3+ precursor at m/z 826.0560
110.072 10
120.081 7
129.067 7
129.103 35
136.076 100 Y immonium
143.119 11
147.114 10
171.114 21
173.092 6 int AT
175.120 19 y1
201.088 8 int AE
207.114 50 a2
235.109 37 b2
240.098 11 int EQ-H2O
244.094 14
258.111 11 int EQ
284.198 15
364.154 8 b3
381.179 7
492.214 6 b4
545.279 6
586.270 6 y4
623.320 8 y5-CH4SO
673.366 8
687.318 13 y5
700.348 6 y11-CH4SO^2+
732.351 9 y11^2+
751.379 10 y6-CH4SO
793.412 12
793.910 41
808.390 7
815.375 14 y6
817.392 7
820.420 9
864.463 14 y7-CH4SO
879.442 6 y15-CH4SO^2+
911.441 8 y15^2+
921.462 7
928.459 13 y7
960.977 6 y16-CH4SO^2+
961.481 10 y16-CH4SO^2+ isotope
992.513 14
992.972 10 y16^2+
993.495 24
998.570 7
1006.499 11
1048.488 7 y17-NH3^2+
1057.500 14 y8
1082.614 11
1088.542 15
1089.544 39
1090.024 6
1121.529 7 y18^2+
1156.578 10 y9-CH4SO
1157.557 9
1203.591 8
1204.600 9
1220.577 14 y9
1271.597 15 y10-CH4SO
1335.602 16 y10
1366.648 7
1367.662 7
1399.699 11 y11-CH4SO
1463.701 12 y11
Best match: YAEQYSATVKDYELQTM(ox)TYR (prob. 99%)
Mods: oxidation on M17; Calculated monoisotopic mass: 2475.1264 Da; Precursor error: +8.0 ppm; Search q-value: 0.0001; From protein: Dystonin (DST, Q03001); Residues: 1354-1373; Taxon: Homo sapiens; Stretches of unproven order: Y1-A2, S6-V9, M17-Y19

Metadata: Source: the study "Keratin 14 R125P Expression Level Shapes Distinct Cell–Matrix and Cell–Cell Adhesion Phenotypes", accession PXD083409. Source species: Homo sapiens. Sample details: material: integrin adhesion complexes from keratinocytes; time: 72 h culture; extract: DTBP-crosslinked integrin adhesion complex isolation, in-gel trypsin digestion. Proteins were digested with trypsin. Instrument of acquisition: Q Exactive HF.